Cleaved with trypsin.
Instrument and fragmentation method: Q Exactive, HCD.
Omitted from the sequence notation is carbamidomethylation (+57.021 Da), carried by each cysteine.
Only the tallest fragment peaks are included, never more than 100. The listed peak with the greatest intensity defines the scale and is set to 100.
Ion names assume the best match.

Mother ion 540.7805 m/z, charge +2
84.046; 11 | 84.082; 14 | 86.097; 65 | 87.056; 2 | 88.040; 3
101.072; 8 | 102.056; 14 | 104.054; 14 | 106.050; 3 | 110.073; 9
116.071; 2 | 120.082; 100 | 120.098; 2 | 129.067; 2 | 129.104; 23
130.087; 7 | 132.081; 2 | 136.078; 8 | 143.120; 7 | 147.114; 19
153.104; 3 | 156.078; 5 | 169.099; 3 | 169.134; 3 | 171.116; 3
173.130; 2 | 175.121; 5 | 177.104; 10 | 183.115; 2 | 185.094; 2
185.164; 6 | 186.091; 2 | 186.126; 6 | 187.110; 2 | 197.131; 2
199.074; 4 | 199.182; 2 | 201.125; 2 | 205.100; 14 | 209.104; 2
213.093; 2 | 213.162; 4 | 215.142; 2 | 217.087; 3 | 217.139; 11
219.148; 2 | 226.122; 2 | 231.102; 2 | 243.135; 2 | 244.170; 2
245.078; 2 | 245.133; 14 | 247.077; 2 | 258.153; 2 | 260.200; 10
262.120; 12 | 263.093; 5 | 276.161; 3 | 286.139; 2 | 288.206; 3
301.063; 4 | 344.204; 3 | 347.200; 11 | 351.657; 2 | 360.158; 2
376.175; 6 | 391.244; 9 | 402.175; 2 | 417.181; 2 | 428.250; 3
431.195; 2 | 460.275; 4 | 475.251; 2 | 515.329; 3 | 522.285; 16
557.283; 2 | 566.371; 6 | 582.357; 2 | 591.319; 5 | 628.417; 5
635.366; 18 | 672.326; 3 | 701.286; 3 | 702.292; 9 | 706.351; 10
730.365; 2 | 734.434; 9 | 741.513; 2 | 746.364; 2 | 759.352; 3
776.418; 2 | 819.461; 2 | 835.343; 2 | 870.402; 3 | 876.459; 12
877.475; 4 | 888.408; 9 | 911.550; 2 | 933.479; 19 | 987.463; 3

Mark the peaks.
- y1 +K, 147.114
- y2 +E, 276.161
- y3 +A, 347.200
- y4 +L, 460.275
- y5 +M, 591.319
- y6 +D, 706.351
- y8 +GL, 876.459
- y9 +G, 933.479
- b2 +FG, 205.100
- b3 +G, 262.120
- y1-H2O, 129.104
- y1-NH3, 130.087
- a2, 177.104
- GL-CO internal, 143.120
- GL internal, 171.116
- ML-CO internal, 217.139
- ML internal, 245.133
- DM internal, 247.077
- GLDM internal, 417.181
- immonium E-H2O, 84.046
- immonium K-NH3, 84.082
- immonium L/I, 86.097
- immonium D, 88.040
- immonium E, 102.056
- immonium M, 104.054
- immonium F, 120.082

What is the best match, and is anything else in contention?
  FGGLDMLAEK (confident, 99%)

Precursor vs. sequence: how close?
Compared with the calculated m/z (540.7733), the error amounts to +13.2 ppm.

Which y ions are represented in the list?
y1, y2, y3, y4, y5, y6, y8 and y9.

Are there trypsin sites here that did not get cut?
No missed sites.